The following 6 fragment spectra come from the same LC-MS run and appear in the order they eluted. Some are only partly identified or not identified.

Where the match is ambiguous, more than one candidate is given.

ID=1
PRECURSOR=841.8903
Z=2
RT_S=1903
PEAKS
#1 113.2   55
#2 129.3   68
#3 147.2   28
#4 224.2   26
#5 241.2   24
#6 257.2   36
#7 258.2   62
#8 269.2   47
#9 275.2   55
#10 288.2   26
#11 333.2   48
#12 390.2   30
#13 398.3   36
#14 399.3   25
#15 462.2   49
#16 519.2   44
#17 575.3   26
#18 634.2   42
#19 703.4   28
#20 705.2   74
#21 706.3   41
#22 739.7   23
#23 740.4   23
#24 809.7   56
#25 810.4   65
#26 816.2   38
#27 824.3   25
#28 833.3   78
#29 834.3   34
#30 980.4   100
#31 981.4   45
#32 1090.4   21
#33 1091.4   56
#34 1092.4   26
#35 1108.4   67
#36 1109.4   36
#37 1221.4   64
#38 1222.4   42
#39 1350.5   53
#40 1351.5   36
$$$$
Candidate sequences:
1) (+57.02)-M(+15.99)KEIQFQADEDQK (90%)
Share of listed intensity explained: 63%
Residues the ladder does not order: none
Identified fragments: 980.4 = y8 | 833.3 = y7 | 705.2 = y6 | 1108.4 = y9 | 1221.4 = y10 | 275.2 = y2 | 1350.5 = y11 | 462.2 = b3 | 333.2 = b2 | 981.4 = y8 isotope | 519.2 = y4 | 634.2 = y5 | 1222.4 = y10 isotope | 706.3 = y6 isotope | 1109.4 = y9 isotope | 257.2 = y2-H2O | 1351.5 = y11 isotope | 834.3 = y7 isotope | 390.2 = y3 | 147.2 = y1 | 703.4 = b5 | 575.3 = b4 | 739.7 = y12^2 | 1090.4 = y9-H2O

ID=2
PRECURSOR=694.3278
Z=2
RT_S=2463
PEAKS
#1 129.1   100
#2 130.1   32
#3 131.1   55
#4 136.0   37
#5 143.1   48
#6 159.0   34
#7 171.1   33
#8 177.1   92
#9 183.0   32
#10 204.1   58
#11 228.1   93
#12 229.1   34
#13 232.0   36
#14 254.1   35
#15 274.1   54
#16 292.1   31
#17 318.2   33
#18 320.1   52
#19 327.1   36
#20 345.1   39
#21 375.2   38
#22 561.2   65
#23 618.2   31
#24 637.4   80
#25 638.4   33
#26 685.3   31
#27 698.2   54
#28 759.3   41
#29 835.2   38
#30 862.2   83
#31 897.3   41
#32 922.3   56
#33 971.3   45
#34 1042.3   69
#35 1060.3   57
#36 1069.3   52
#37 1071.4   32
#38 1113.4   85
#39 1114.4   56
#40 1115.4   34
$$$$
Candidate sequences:
1) IC(+57.02)AAC(+57.02)LHWGNGK as its M+1 isotope (99%)
Share of listed intensity explained: 45%
Residues the ladder does not order: C5-L6, G11-K12
Identified fragments: 129.1 = y1-H2O | 1113.4 = y10 | 637.4 = y11^2 | 1042.3 = y9 | 561.2 = y5 | 204.1 = y2 | 1114.4 = y10 isotope | 698.2 = y6 | 274.1 = b2 | 1069.3 = b9 | 971.3 = y8 | 345.1 = b3 | 375.2 = y4 | 327.1 = b3-H2O | 159.0 = imm(W) | 318.2 = y3

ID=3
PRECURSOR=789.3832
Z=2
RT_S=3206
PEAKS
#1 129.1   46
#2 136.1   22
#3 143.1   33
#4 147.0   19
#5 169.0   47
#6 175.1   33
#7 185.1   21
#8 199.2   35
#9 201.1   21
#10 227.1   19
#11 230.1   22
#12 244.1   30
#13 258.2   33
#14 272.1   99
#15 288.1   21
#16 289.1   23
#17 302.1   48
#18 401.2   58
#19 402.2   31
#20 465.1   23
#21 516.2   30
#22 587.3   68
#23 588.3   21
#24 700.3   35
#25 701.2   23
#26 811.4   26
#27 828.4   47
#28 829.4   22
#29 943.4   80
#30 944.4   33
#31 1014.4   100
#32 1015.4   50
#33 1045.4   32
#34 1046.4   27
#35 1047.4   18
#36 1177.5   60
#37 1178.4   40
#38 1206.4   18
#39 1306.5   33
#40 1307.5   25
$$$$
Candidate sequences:
1) (+57.02)-VDEYADQIANLNR (45%)
2) VD(+57.02)EYADQIANLNR (25%)
The fragments leave the site open.
Identified fragments, assuming the first: 1014.4 = y9 | 272.1 = b2 | 943.4 = y8 | 587.3 = y5 | 1177.5 = y10 | 401.2 = b3 | 1015.4 = y9 isotope | 828.4 = y7 | 129.1 = a1 | 1178.4 = y10 isotope | 700.3 = y6 | 175.1 = y1 | 1306.5 = y11 | 944.4 = y8 isotope | 1045.4 = b9-NH3 | 402.2 = y3 | 244.1 = a2 | 516.2 = y4 | 811.4 = y7-NH3 | 1307.5 = y11 isotope | 289.1 = y2 | 829.4 = y7 isotope | 136.1 = imm(Y) | 588.3 = y5 isotope

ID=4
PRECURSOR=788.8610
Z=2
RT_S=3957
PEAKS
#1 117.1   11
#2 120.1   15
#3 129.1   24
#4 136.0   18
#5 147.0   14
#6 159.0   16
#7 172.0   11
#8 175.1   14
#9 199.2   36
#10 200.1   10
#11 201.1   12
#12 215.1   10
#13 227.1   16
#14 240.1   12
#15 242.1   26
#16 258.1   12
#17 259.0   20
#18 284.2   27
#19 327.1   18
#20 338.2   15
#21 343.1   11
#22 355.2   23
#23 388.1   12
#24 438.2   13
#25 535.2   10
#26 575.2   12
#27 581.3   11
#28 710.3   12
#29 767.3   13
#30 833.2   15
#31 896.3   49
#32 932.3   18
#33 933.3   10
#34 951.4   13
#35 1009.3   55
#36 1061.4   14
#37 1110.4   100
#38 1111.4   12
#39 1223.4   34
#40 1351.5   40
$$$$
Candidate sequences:
1) (+57.02)-SNEQEVEEWLEK (50%)
Identified fragments: 242.1 = b2-NH3 | 259.0 = b2 | 932.3 = y7 | 159.0 = imm(W) | 833.2 = y6 | 147.0 = y1 | 1061.4 = y8 | 258.1 = y2-H2O | 388.1 = b3 | 575.2 = y4 | 117.1 = a1 | 933.3 = y7 isotope

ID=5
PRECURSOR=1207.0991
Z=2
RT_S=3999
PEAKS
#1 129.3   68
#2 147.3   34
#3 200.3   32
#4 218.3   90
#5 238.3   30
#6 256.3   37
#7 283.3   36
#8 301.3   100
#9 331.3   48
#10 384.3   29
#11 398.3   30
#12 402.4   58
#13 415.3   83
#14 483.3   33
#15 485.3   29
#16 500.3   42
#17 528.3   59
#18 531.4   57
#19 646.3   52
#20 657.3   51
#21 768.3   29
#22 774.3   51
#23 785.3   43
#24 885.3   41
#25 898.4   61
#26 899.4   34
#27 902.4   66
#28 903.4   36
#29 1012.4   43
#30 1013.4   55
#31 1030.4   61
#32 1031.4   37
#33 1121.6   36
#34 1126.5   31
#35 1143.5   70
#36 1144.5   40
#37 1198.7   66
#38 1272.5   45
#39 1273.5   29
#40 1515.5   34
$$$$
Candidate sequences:
1) (+57.02)-DKNIEQLNEELQQQDEAIAK (55%)
2) D(+57.02)KNIEQLNEELQQQDEAIAK (15%)
The fragments leave the site open.
Identified fragments, assuming the first: 301.3 = b2 | 218.3 = y2 | 415.3 = b3 | 1143.5 = y10 | 902.4 = y8 | 1030.4 = y9 | 898.4 = b7 | 528.3 = b4 | 402.4 = y4 | 531.4 = y5 | 646.3 = y6 | 657.3 = b5 | 774.3 = y7 | 331.3 = y3 | 1272.5 = y11 | 785.3 = b6 | 1012.4 = b8 | 1144.5 = y10 isotope | 1031.4 = y9 isotope | 903.4 = y8 isotope | 1515.5 = y13 | 899.4 = b7 isotope | 398.3 = b3-NH3 | 1273.5 = y11 isotope | 768.3 = b6-NH3 | 384.3 = y4-H2O

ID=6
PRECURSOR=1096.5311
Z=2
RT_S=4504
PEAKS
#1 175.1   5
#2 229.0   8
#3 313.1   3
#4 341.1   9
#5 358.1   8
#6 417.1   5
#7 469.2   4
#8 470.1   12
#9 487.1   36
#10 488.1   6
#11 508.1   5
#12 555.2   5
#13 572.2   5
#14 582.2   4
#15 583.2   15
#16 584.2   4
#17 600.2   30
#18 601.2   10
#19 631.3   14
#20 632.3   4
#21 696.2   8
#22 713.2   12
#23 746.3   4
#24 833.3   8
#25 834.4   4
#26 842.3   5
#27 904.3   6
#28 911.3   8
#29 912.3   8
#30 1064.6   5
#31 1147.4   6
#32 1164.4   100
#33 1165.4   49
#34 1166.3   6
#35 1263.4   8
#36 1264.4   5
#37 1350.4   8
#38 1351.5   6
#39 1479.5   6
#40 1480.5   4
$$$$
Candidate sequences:
1) (+57.02)-NGEELLESVPYASDTIQNR (60%)
2) NGE(+57.02)ELLESVPYASDTIQNR (5%)
The fragments leave the site open.
Identified fragments, assuming the first: 1164.4 = y10 | 1165.4 = y10 isotope | 487.1 = b4 | 600.2 = b5 | 583.2 = b5-NH3 | 631.3 = y5 | 713.2 = b6 | 470.1 = b4-NH3 | 601.2 = b5 isotope | 341.1 = b3-NH3 | 358.1 = b3 | 229.0 = b2 | 833.3 = y7 | 1350.4 = y12 | 696.2 = b6-NH3 | 911.3 = b8-H2O | 1263.4 = y11 | 488.1 = b4 isotope | 1147.4 = y10-NH3 | 904.3 = y8 | 1479.5 = y13 | 1351.5 = y12 isotope | 842.3 = b7 | 572.2 = a5 | 417.1 = y3 | 175.1 = y1 | 1264.4 = y11 isotope | 746.3 = y6 | 582.2 = b5-H2O | 834.4 = y7 isotope | 584.2 = b5-NH3 isotope | 1480.5 = y13 isotope | 469.2 = b4-H2O

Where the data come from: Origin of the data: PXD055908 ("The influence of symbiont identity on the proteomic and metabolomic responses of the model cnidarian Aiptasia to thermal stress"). The analysed material came from Exaiptasia diaphana. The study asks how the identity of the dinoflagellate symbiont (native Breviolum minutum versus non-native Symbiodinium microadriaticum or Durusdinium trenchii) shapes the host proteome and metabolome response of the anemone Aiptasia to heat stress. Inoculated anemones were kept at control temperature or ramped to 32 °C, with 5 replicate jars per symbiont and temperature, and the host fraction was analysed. Recorded for this sample: material: host tissue fraction (symbionts removed). The proteins had been digested by trypsin. Setup: Orbitrap Fusion Lumos, HCD. Expect fragment mass errors of up to 0.5 m/z.